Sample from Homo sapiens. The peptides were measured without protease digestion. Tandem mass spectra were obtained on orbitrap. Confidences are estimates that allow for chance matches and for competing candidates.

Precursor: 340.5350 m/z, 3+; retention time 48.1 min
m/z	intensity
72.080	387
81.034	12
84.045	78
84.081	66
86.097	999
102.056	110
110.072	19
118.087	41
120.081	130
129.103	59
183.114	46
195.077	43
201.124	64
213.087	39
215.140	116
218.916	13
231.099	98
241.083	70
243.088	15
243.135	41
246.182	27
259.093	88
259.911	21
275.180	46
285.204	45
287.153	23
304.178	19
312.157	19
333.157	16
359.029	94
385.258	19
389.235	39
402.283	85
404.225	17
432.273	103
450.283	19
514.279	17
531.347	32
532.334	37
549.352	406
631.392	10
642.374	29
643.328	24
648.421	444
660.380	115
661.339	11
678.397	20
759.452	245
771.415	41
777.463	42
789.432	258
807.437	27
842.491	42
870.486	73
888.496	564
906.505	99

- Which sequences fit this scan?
  LEEVFRKV [99%]

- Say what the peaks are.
  86.097 [Imm-L/I], 888.496 [y7-H2O], 648.421 [y5], 549.352 [y4], 72.080 [Imm-V], 759.452 [y6-H2O], 120.081 [Imm-F], 215.140 [a2], 102.056 [Imm-E], 432.273 [int(FRK)], 906.505 [y7], 231.099 [int(EE-CO)], 259.093 [int(EE)], 402.283 [y3], 84.045 [Imm-E-H2O], 241.083 [int(EE-H2O)], 84.081 [Imm-K-NH3], 275.180 [y4²⁺], 285.204 [int(RK)], 777.463 [y6], 118.087 [y1], 243.135 [b2], 389.235 [y6²⁺], 246.182 [y2], 385.258 [y3-NH3], 304.178 [int(FR)], 631.392 [y5-NH3]

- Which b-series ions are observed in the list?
  b2.

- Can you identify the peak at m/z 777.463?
  You are looking at y6 at m/z 777.463, which corresponds to the last 6 residues (EVFRKV), charge 1+.